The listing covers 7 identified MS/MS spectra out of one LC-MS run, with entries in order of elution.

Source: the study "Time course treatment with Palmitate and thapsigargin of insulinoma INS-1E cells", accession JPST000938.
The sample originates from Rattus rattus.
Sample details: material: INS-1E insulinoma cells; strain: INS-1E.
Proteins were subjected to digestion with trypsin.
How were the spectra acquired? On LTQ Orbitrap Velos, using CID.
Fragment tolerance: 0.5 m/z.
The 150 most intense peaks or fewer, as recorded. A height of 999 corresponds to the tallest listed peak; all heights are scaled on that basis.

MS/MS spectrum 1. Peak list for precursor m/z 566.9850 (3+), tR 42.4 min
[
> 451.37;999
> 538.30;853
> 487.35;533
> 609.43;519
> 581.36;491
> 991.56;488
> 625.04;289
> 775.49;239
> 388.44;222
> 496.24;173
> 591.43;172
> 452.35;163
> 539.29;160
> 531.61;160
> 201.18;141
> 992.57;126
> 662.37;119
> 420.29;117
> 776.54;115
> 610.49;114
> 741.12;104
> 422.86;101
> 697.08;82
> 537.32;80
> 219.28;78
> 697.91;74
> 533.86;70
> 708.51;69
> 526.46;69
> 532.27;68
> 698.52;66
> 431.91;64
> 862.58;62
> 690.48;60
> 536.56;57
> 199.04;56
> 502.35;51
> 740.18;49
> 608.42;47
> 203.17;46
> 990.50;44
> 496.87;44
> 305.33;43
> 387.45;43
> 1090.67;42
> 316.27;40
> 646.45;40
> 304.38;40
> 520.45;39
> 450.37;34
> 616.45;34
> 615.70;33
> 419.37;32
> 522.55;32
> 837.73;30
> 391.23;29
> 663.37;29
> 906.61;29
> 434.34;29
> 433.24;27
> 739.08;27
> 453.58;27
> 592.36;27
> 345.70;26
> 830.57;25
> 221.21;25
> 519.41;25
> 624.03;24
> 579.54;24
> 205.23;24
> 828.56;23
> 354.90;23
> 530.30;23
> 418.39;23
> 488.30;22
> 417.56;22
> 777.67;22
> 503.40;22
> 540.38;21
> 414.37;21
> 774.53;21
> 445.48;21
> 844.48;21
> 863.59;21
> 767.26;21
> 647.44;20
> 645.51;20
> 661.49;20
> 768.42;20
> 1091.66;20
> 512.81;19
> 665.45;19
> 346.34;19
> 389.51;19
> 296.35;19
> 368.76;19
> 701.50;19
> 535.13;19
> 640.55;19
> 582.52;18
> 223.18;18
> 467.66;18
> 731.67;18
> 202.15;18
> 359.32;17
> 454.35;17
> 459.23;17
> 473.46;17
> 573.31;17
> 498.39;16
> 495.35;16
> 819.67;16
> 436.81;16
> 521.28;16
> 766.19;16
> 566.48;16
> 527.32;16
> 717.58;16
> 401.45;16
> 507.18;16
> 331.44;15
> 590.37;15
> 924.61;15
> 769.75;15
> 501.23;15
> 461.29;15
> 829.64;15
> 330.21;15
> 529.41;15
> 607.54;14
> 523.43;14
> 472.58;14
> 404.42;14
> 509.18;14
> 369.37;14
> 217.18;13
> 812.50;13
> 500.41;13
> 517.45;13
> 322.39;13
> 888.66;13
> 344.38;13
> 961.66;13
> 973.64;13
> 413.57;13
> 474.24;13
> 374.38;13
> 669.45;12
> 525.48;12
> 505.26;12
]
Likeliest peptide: [iTRAQ8plex]-DNQLSEVASK[iTRAQ8plex] - 0.99
Peak assignments:
| m/z | ion |
|---|---|
| 388.44 | b4 2+ |
| 419.37 | y5 2+ |
| 420.29 | b1 |
| 422.86 | b5-H2O 2+ |
| 434.34 | y1-NH3 |
| 451.37 | y1 |
| 452.35 | y1 13C |
| 487.35 | b6-H2O 2+ |
| 496.24 | b6 2+ |
| 519.41 | y7 2+ |
| 538.30 | y2 |
| 539.29 | y2 13C |
| 581.36 | b8 2+ |
| 591.43 | y3-H2O |
| 609.43 | y3 |
| 610.49 | y3 13C |
| 625.04 | b9 2+ |
| 662.37 | b3 |
| 663.37 | b3 13C |
| 690.48 | y4-H2O |
| 708.51 | y4 |
| 775.49 | b4 |
| 776.54 | b4 13C |
| 862.58 | b5 |
| 863.59 | b5 13C |
| 991.56 | b6 |
| 992.57 | b6 13C |
| 1090.67 | b7 |
| 1091.66 | b7 13C |

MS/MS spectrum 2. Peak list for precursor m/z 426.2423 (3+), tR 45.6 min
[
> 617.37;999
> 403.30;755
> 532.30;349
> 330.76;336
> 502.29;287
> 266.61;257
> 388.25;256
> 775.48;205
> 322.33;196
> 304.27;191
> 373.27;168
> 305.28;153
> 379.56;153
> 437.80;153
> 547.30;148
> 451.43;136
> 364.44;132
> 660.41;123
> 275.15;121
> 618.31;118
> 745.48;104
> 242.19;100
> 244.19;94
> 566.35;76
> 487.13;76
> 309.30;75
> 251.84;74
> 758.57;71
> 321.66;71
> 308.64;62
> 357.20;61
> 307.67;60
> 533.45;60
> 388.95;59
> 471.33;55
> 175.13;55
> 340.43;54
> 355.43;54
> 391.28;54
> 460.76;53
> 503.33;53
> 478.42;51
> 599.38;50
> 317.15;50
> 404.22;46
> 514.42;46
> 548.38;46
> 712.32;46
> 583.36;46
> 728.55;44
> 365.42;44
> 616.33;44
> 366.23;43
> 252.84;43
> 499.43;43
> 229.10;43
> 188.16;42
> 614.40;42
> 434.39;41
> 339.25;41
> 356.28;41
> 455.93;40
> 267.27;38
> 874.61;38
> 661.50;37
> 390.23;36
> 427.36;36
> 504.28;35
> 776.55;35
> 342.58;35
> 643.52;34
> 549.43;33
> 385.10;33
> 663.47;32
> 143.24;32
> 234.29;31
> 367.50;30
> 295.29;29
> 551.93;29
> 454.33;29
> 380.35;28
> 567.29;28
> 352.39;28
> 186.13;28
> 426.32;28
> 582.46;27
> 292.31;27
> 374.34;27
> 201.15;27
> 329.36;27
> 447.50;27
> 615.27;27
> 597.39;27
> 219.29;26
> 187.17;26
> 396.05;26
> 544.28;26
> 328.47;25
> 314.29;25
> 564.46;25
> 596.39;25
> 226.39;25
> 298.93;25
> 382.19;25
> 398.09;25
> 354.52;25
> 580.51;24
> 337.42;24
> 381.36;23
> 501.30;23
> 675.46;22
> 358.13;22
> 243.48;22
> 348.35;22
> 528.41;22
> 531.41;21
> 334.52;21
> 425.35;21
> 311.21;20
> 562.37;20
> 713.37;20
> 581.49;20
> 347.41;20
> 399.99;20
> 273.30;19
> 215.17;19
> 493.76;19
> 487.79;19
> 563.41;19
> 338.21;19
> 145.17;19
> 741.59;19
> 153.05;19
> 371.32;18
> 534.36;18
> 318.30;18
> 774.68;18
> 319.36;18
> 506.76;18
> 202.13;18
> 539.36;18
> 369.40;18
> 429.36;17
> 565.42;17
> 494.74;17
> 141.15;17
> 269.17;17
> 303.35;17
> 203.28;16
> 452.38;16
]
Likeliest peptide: [iTRAQ8plex]-NLQDVVER - 0.99
Peak assignments:
| m/z | ion |
|---|---|
| 175.13 | y1 |
| 304.27 | y2 |
| 330.76 | b3 2+ |
| 364.44 | y6-H2O 2+ |
| 373.27 | y6 2+ |
| 388.25 | b4 2+ |
| 403.30 | y3 |
| 404.22 | y3 13C |
| 437.80 | b5 2+ |
| 502.29 | y4 |
| 503.33 | y4 13C |
| 532.30 | b2 |
| 533.45 | b2 13C |
| 617.37 | y5 |
| 618.31 | y5 13C |
| 660.41 | b3 |
| 661.50 | b3 13C |
| 745.48 | y6 |
| 775.48 | b4 |
| 776.55 | b4 13C |
| 874.61 | b5 |

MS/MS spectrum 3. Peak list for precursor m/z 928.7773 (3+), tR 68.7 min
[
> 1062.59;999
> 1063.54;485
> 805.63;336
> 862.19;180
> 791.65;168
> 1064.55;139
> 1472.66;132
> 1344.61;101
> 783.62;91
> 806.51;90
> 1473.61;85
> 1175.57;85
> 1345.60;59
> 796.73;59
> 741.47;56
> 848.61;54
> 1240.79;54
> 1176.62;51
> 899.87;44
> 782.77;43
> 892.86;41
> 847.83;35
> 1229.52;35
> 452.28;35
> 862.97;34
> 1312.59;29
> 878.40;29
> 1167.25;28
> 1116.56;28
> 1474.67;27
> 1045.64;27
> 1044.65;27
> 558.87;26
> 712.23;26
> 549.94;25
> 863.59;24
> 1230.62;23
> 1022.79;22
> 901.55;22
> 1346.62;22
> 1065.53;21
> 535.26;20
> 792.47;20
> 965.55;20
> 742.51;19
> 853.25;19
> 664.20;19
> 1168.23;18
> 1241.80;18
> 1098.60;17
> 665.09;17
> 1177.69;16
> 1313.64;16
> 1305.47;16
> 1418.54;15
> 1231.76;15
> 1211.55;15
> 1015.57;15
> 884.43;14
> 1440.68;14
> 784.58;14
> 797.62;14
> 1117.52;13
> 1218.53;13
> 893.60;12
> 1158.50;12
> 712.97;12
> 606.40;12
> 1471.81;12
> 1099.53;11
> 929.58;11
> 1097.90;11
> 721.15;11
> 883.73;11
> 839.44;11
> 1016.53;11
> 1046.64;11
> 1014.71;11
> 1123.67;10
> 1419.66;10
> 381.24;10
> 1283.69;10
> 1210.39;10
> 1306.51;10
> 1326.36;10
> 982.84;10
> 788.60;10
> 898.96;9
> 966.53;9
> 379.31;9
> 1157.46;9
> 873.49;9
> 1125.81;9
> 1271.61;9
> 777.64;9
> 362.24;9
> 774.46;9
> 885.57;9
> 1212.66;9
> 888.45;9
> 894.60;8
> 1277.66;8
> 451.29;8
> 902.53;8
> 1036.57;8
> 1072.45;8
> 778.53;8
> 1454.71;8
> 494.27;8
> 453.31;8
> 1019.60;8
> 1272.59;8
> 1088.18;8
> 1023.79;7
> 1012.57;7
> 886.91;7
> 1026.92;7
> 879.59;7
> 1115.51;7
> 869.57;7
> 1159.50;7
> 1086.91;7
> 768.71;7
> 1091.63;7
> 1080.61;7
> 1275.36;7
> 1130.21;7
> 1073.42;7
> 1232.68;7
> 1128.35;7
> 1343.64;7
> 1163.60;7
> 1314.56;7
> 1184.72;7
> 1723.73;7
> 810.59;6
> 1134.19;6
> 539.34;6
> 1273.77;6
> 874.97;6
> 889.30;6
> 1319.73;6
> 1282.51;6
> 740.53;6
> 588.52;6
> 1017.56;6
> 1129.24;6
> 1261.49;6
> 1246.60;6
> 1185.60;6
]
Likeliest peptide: [iTRAQ8plex]-FSSDC[Carbamidomethyl]NTIDQHIPSTLEC[Carbamidomethyl]LSR - 0.99
Peak assignments:
| m/z | ion |
|---|---|
| 452.28 | b1 |
| 453.31 | b1 13C |
| 535.26 | y4 |
| 741.47 | b4 |
| 742.51 | b4 13C |
| 805.63 | b11 2+ |
| 862.19 | b12 2+ |
| 878.40 | y7 |
| 879.59 | y7 13C |
| 965.55 | y8 |
| 966.53 | y8 13C |
| 1062.59 | y9 |
| 1063.54 | y9 13C |
| 1167.25 | y20 2+ |
| 1175.57 | y10 |
| 1176.62 | y10 13C |
| 1229.52 | b8 |
| 1230.62 | b8 13C |
| 1312.59 | y11 |
| 1313.64 | y11 13C |
| 1344.61 | b9 |
| 1345.60 | b9 13C |
| 1472.66 | b10 |
| 1473.61 | b10 13C |

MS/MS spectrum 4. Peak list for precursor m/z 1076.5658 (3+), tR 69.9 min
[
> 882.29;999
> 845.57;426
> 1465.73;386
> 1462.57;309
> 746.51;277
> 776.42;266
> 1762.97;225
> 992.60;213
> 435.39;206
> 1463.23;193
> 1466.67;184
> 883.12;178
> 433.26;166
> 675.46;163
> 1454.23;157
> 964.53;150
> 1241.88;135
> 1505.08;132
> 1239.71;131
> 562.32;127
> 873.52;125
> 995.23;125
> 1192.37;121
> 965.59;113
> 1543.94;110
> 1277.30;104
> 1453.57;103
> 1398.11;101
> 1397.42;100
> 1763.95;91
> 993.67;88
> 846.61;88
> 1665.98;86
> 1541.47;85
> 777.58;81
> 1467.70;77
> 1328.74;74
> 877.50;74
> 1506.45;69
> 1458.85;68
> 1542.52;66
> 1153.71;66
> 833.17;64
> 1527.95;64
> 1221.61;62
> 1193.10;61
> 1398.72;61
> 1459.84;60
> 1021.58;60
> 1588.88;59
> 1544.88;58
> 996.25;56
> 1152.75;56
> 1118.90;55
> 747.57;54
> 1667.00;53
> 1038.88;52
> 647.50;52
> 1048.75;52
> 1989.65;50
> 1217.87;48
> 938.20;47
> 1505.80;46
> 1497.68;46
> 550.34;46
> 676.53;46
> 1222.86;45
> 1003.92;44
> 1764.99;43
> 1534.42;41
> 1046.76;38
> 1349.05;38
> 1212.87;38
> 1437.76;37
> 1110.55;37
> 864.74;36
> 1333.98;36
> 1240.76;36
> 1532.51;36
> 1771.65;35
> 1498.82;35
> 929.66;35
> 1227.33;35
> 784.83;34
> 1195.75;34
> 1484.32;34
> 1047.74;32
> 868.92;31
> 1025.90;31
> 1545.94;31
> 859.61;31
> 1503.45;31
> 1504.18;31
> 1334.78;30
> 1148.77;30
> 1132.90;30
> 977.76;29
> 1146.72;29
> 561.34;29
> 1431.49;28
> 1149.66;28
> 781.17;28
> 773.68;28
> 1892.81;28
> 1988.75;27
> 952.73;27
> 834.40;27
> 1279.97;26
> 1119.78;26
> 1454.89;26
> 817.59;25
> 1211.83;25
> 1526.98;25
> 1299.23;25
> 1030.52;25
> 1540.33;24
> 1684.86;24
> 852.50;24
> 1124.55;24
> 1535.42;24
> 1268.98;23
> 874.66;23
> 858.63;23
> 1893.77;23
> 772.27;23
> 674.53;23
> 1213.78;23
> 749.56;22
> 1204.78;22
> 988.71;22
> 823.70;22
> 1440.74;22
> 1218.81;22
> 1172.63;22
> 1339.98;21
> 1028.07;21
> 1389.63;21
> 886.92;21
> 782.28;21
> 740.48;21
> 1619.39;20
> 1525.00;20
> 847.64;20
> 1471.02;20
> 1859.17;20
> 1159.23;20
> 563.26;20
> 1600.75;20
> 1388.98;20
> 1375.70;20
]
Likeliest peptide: [iTRAQ8plex]-QELAVFC[Carbamidomethyl]SPEPPAK[iTRAQ8plex]TSTPEDFIR - 0.99
Peak assignments:
| m/z | ion |
|---|---|
| 433.26 | b1 |
| 435.39 | y3 |
| 550.34 | y4 |
| 562.32 | b2 |
| 563.26 | b2 13C |
| 675.46 | b3 |
| 676.53 | b3 13C |
| 746.51 | b4 |
| 747.57 | b4 13C |
| 776.42 | y6 |
| 777.58 | y6 13C |
| 845.57 | b5 |
| 846.61 | b5 13C |
| 877.50 | y7 |
| 882.29 | y13 2+ |
| 964.53 | y8 |
| 965.59 | y8 13C |
| 992.60 | b6 |
| 993.67 | b6 13C |
| 995.23 | y15 2+ |
| 1192.37 | y18 2+ |
| 1239.71 | b8 |
| 1240.76 | b8 13C |
| 1241.88 | y19 2+ |
| 1277.30 | y20 2+ |
| 1397.42 | b20 2+ |
| 1398.11 | y22 2+ |
| 1462.57 | b21-NH3 2+ |
| 1465.73 | b10 |
| 1466.67 | b10 13C |
| 1665.98 | y12 |
| 1667.00 | y12 13C |
| 1762.97 | y13 |
| 1763.95 | y13 13C |

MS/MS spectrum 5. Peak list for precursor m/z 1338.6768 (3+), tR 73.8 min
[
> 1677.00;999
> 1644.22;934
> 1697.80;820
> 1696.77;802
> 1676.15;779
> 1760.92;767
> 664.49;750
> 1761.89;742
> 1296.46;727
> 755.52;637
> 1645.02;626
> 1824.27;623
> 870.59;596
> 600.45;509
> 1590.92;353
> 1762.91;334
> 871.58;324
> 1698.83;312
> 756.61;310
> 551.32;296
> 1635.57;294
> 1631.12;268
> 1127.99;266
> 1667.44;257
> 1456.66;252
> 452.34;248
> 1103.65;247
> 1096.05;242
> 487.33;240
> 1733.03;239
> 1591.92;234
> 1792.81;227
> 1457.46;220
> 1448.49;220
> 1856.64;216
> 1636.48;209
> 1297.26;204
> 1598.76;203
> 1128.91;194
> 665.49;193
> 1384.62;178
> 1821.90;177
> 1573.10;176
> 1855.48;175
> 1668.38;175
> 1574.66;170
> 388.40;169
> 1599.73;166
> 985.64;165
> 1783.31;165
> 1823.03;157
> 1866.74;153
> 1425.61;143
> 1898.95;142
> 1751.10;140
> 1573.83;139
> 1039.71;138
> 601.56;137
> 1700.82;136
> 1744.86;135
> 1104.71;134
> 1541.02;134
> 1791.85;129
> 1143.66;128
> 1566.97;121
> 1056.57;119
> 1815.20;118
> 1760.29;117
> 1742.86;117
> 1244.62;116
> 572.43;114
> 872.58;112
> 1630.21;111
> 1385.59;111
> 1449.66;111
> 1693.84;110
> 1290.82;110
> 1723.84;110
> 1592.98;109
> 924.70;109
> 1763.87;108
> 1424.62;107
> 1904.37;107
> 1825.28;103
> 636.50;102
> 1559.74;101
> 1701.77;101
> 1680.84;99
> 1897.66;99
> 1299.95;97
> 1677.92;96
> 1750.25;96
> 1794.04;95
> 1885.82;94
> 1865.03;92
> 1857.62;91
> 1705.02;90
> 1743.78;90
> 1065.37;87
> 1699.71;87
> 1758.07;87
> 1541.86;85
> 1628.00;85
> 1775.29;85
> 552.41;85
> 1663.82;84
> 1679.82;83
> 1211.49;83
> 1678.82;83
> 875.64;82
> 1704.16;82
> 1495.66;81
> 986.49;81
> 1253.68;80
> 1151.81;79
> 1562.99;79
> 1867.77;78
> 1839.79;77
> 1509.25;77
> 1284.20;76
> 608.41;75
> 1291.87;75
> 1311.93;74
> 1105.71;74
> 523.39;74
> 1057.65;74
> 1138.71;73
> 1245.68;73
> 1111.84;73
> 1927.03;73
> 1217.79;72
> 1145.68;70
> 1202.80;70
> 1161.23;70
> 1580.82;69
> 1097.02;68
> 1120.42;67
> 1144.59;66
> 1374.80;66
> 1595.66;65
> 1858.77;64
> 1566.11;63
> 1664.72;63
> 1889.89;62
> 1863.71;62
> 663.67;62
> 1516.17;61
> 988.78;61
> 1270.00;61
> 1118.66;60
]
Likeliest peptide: [iTRAQ8plex]-M[Oxidation]VIPGGIDVNTYLQK[iTRAQ8plex]PSQGM[Oxidation]TSADDFFQGTR - 0.99
Peak assignments:
| m/z | ion |
|---|---|
| 452.34 | b1 |
| 523.39 | a2 |
| 572.43 | y10 2+ |
| 608.41 | y5 |
| 636.50 | a3 |
| 664.49 | b3 |
| 665.49 | b3 13C |
| 755.52 | y6 |
| 756.61 | y6 13C |
| 870.59 | y7 |
| 871.58 | y7 13C |
| 875.64 | b6 |
| 985.64 | y8 |
| 986.49 | y8 13C |
| 988.78 | b7 |
| 1056.57 | y9 |
| 1057.65 | y9 13C |
| 1103.65 | b8 |
| 1104.71 | b8 13C |
| 1127.99 | b15 2+ |
| 1143.66 | y10 |
| 1144.59 | y10 13C |
| 1161.23 | y18 2+ |
| 1202.80 | b9 |
| 1217.79 | y19 2+ |
| 1244.62 | y11 |
| 1245.68 | y11 13C |
| 1456.66 | y23 2+ |
| 1559.74 | y14-NH3 |
| 1562.99 | b12-H2O |
| 1573.10 | b24 2+ |
| 1580.82 | b12 |
| 1663.82 | y15 |
| 1664.72 | y15 13C |
| 1676.15 | y28 2+ |
| 1677.00 | b13-NH3 |
| 1677.92 | b13-NH3 13C |
| 1704.16 | b26 2+ |
| 1760.92 | y16 |
| 1761.89 | y16 13C |

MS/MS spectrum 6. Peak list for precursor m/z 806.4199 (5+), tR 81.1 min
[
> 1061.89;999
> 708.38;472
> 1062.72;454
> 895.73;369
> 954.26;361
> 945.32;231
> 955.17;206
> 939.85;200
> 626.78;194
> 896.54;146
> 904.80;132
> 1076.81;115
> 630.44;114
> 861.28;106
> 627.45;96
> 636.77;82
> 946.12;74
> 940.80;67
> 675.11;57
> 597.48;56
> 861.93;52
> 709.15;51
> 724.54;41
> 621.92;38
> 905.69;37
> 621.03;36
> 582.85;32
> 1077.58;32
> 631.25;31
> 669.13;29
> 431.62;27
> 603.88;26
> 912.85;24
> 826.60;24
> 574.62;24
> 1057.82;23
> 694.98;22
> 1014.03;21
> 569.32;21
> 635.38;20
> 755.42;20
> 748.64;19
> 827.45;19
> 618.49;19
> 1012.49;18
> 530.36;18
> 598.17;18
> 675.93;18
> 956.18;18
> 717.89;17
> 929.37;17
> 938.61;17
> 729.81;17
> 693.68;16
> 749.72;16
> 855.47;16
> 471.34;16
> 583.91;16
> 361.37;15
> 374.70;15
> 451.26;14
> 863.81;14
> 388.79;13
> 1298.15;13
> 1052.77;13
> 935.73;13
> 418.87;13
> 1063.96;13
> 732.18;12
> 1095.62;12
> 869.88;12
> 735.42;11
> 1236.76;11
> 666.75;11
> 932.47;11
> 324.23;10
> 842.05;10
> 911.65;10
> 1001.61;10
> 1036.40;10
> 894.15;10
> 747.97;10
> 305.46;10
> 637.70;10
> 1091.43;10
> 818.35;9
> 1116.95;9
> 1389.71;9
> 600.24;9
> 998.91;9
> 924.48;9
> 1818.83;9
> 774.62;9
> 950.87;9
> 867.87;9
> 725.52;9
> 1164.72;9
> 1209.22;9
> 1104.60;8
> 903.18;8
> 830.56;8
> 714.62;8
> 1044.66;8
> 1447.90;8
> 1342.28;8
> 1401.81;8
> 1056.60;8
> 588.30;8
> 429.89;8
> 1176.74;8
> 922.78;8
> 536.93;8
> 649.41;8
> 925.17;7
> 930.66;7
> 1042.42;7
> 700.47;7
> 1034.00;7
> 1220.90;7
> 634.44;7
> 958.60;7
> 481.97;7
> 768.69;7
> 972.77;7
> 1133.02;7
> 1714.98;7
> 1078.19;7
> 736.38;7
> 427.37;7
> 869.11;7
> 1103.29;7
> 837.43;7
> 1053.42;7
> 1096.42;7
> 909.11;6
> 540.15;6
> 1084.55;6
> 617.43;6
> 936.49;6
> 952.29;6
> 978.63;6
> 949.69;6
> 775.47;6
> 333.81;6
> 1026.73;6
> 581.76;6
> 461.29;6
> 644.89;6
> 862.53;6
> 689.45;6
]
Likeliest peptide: [iTRAQ8plex]-TTQLIEM[Oxidation]LHADM[Oxidation]SVPFPEGFVIANDVDNK[iTRAQ8plex]R - 0.99
Peak assignments:
| m/z | ion |
|---|---|
| 569.32 | b7 2+ |
| 582.85 | y7 2+ |
| 635.38 | b3 |
| 675.11 | y9 2+ |
| 708.38 | y16 3+ |
| 724.54 | y10 2+ |
| 826.60 | y12 2+ |
| 861.28 | b12 2+ or b5 |
| 895.73 | b13-H2O 2+ |
| 904.80 | b13 2+ |
| 939.85 | y14 2+ |
| 954.26 | b14 2+ |
| 1061.89 | y16 2+ |

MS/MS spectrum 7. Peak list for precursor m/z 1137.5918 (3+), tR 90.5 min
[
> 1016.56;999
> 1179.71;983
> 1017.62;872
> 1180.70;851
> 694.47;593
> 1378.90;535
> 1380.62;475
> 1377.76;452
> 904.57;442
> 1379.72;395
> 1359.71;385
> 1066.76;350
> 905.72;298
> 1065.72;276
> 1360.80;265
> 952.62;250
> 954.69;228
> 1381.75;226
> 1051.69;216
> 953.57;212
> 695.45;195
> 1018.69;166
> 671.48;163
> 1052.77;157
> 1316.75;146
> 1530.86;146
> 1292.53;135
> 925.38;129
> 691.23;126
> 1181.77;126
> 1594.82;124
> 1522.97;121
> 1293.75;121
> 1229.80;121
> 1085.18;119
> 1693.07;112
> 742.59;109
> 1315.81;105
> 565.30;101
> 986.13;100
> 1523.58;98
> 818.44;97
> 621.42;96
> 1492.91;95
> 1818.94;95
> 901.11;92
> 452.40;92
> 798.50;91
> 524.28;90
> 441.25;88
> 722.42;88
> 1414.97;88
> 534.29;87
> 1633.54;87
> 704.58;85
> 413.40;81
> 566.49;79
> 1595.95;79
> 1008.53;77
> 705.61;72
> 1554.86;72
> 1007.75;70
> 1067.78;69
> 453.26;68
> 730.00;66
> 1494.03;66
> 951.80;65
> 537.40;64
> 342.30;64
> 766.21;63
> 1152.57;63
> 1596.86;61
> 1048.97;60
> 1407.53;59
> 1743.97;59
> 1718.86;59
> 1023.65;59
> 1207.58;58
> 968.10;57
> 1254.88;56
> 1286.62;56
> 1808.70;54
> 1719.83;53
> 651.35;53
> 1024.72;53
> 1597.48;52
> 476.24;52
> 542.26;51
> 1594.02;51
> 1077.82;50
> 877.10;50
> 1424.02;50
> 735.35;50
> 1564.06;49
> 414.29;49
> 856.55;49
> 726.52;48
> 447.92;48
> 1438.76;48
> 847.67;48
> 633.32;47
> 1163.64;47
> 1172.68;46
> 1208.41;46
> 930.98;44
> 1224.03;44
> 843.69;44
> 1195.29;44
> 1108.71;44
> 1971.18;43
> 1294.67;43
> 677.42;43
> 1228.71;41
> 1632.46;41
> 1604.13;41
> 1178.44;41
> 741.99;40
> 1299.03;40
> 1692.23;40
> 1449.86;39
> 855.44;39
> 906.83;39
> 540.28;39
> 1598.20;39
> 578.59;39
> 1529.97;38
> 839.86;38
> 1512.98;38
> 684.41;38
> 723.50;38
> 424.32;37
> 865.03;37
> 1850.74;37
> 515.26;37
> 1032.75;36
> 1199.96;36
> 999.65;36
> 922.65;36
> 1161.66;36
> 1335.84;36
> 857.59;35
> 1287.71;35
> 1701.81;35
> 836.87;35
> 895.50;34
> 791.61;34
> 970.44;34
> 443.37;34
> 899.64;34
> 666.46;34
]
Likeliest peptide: [iTRAQ8plex]-FLEPIFQPTPEDVTISYLPLAHM[Oxidation]FER - 0.99
Peak assignments:
| m/z | ion |
|---|---|
| 424.32 | a1 |
| 452.40 | b1 |
| 537.40 | a2 |
| 666.46 | a3 |
| 694.47 | b3 |
| 695.45 | b3 13C |
| 735.35 | y5 |
| 791.61 | b4 |
| 904.57 | b5 or y15 2+ |
| 1016.56 | y8 |
| 1051.69 | b6 |
| 1052.77 | b6 13C |
| 1161.66 | b7-H2O |
| 1179.71 | b7 |
| 1377.76 | b9 |
| 1379.72 | y11 |
| 1414.97 | y24-H2O 2+ |
| 1492.91 | y12 |
| 1494.03 | y12 13C |
| 1718.86 | b12 |
| 1719.83 | b12 13C |